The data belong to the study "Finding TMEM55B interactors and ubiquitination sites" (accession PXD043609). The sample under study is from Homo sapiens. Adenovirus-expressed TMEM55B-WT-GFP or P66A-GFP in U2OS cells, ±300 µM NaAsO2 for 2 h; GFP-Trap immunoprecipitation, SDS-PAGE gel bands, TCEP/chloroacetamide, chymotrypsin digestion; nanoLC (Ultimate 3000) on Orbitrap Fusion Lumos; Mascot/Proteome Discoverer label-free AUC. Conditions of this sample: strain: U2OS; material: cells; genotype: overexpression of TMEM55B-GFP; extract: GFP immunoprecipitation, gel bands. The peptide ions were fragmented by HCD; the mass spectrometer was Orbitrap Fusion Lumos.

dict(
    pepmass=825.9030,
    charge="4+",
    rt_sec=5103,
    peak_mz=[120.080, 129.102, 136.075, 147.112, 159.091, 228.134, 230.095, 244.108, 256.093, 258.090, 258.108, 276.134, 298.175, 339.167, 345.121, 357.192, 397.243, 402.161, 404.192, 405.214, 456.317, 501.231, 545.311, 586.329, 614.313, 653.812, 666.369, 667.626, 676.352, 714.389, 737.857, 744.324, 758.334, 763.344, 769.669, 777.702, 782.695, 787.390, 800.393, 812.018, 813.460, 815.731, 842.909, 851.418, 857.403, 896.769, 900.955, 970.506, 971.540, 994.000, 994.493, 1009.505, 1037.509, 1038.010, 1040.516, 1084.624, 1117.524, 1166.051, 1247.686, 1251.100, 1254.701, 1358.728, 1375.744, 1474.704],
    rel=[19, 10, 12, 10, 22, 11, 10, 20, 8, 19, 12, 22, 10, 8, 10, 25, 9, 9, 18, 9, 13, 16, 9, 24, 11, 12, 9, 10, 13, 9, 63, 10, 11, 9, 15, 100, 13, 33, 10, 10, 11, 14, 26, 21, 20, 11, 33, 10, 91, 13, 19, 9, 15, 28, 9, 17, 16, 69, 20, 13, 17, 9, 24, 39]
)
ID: GSEQVLWGLPC[Carbamidomethyl]SWVQVPAHEWGHAEELAK (99%)
Mods: carbamidomethylation on C11 | Molecular formula: C150H218N40O43S | Monoisotopic mass: 3299.5822 Da | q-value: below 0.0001 | Neutral mass: 3299.583 Da
Assigned peaks:
  147.112 y1
  1040.516 y9
  653.812 y11^2
  1474.704 y13
  737.857 y13^2
  787.390 y14^2
  851.418 y15^2
  900.955 y16^2
  994.000 y17^2
  1037.509 y18^2
  1117.524 y19^2
  1166.051 y20^2
  777.702 y20^3
  1251.100 y22^2
  402.161 b4
  501.231 b5
  614.313 b6
  800.393 b7
  970.506 b9
  129.102 y1-H2O
  842.909 y15-NH3^2
  256.093 b3-H2O
  228.134 int. QV
  230.095 int. PC[Carbamidomethyl]-CO
  244.108 int. WG
  258.090 int. PC[Carbamidomethyl]
  258.108 int. EQ
  345.121 int. PC[Carbamidomethyl]S
  357.192 int. LWG
  159.091 imm(W)
  994.493 y17^2 iso1
  1038.010 y18^2 iso1